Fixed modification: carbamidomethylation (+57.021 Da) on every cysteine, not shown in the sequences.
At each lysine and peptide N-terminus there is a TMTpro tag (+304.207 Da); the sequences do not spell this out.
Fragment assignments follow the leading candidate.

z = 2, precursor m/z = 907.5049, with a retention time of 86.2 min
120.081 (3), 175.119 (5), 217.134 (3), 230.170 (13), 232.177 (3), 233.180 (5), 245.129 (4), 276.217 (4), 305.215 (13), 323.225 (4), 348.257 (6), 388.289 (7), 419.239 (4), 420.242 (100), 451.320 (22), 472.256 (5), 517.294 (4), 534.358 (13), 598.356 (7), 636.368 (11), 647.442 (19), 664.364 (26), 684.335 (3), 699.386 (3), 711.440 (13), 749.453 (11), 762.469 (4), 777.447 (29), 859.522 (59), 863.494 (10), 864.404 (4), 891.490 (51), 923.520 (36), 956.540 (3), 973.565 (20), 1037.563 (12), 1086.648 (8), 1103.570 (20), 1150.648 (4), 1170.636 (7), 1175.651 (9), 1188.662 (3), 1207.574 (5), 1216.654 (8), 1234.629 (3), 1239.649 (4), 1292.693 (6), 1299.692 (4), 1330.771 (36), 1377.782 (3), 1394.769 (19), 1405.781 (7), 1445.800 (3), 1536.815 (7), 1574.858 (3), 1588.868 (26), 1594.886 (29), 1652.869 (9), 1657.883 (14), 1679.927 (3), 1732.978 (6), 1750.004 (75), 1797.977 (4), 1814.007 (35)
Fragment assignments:
y_1	451.320
y_2	598.356
y_3	711.440
y_5	923.520
y_6	1037.563
y_7	1150.648
y_9	1394.769
b_1	420.242
b_2	517.294
b_3	664.364
b_4	777.447
b_5	891.490
b_7	1103.570
b_8	1216.654
y_2-CH4SO	534.358
y_3-CH4SO	647.442
y_4-CH4SO	762.469
y_5-CH4SO	859.522
y_6-CH4SO	973.565
y_7-CH4SO	1086.648
y_9-CH4SO	1330.771
b_9-CH4SO	1299.692
a_3	636.368
a_4	749.453
a_5	863.494
a_8	1188.662
parent	1814.007
internal-PF-CO	217.134
internal-PF	245.129
internal-PFLN	472.256
internal-PFLNPD	684.335
imm(F)	120.081
cleaved tag	305.215
Ranked matches:
1. DPFLNPDLM[+15.9949]K, 0.99
Mods: oxidation on M9
Chemical formula: C70[13C]14H134N14[15N]4O23S
Theoretical neutral mass: 1812.9941 Da
Matched intensity: 68%
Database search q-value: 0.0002
Organism: Rattus norvegicus
Neutral mass: 1812.995 Da
Order not shown by the fragments: P6-D7

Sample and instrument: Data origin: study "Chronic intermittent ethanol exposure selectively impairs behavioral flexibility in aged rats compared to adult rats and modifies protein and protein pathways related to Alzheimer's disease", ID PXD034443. Material from Rattus norvegicus was analysed. Sample conditions: material: hippocampus; time: young adult (8 weeks old at start); tmt mix: ethanol gavage and water gavage rats; fraction: 3. Digest: trypsin. The data come from Q Exactive HF.